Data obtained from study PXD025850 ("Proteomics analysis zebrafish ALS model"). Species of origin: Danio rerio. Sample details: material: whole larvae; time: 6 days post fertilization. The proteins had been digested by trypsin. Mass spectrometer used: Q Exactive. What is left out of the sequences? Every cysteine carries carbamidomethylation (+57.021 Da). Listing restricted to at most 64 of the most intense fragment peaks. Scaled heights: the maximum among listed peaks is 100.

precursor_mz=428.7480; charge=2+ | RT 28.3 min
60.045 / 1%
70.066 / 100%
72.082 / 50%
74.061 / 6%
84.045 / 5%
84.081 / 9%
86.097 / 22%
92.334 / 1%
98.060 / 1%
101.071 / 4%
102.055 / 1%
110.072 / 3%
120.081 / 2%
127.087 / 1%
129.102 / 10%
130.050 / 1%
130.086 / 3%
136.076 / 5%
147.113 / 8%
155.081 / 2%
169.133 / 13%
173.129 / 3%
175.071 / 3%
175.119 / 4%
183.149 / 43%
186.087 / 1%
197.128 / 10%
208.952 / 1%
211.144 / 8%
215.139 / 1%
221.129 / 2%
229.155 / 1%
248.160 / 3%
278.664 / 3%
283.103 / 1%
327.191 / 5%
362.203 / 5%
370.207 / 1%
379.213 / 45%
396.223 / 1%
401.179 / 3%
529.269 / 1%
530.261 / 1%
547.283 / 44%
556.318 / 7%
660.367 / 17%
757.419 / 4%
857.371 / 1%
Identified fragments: 70.066 = imm P, 72.082 = imm V, 74.061 = imm T, 84.045 = imm Q-17, 84.081 = imm K-17, 86.097 = imm L/I, 101.071 = imm Q, 129.102 = y1-18, 130.086 = y1-17, 147.113 = y1, 169.133 = a2, 183.149 = PI-28 internal, 186.087 = GQ internal, 197.128 = b2, 211.144 = PI internal, 248.160 = y2, 362.203 = y3, 370.207 = y7-18^2, 379.213 = y7^2, 396.223 = PIGQ internal, 401.179 = GQNT internal, 529.269 = y5-18, 530.261 = y5-17, 547.283 = y5, 660.367 = y6, 757.419 = y7
Suggested sequence: VPIGQNTK
Estimated confidence: 99%
PTMs: none | Formula: C37H65N11O12 | Share of listed intensity explained: 89% | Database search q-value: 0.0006 | Stretches of unproven order: G4-Q5